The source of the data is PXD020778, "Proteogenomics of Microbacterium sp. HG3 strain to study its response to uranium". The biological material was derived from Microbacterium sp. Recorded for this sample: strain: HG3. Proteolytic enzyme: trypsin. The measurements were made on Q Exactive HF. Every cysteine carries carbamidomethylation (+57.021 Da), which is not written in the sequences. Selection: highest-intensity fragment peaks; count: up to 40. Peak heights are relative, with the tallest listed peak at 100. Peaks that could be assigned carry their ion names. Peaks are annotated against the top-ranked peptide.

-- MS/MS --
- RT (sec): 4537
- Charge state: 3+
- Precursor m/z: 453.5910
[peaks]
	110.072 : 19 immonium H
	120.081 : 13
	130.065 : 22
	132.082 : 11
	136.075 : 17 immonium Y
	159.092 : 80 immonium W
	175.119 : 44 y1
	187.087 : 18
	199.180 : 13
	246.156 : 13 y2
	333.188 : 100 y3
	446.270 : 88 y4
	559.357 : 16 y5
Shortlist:
1. YLHSLWLLSAR 99%
Modifications: none
Molecular formula: C65H99N17O15
Calculated mass: 1357.7507 Da
Error: +0.4 ppm
Intensity explained: 83%
Bonds covered: 5 of 10
Measured neutral mass: 1357.751 Da